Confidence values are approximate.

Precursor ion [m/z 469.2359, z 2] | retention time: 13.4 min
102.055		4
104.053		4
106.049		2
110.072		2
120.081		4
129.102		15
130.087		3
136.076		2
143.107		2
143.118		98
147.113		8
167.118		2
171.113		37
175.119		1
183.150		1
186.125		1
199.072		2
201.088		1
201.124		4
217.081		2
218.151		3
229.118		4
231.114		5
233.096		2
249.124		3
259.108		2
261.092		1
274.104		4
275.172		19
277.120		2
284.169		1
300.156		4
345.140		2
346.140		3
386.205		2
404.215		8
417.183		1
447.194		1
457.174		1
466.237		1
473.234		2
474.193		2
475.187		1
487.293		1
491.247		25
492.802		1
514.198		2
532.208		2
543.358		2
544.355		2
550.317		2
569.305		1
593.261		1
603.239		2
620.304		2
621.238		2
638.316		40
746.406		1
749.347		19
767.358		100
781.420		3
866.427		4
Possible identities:
  AVEFSEGAK, probability 99%
Modifications: none; Chemical formula: C41H64N10O15; Monoisotopic mass: 936.4553 Da; Mass error: +2.1 ppm; Intensity explained: 88%; Bonds covered: 8 of 8; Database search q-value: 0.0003; Organism: Methanococcus maripaludis; Measured neutral mass: 936.457 Da
Peak annotations: 767.358 [y7+] | 143.118 [a2+] | 638.316 [y6+] | 171.113 [b2+] | 491.247 [y5+] | 275.172 [y3+] | 749.347 [y7-H2O+] | 129.102 [y1-H2O+] | 404.215 [y4+] | 147.113 [y1+] | 274.104 [internal SEG] | 866.427 [y8+] | 102.055 [immonium E] | 229.118 [internal VE] | 300.156 [b3+] | 201.124 [y2-NH3+] | 120.081 [immonium F] | 130.087 [y1-NH3+] | 218.151 [y2+] | 249.124 [internal EF-CO] | 345.140 [internal SEGA] | 386.205 [y4-H2O+] | 473.234 [y5-H2O+] | 259.108 [internal EF-H2O] | 217.081 [internal SE] | 199.072 [internal SE-H2O] | 620.304 [y6-H2O+] | 277.120 [internal EF]

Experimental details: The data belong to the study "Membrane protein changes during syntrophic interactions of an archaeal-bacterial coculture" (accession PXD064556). The study covers Nitratidesulfovibrio vulgaris str. Hildenborough and Methanococcus maripaludis S2. Conditions of this sample: treatment: monoculture; material: whole cells; medium: CCMA medium, anaerobic, 37 °C; time: stationary phase. The digest was prepared with trypsin. The fragmentation method was HCD, and the measurements were made on Orbitrap Exploris 480.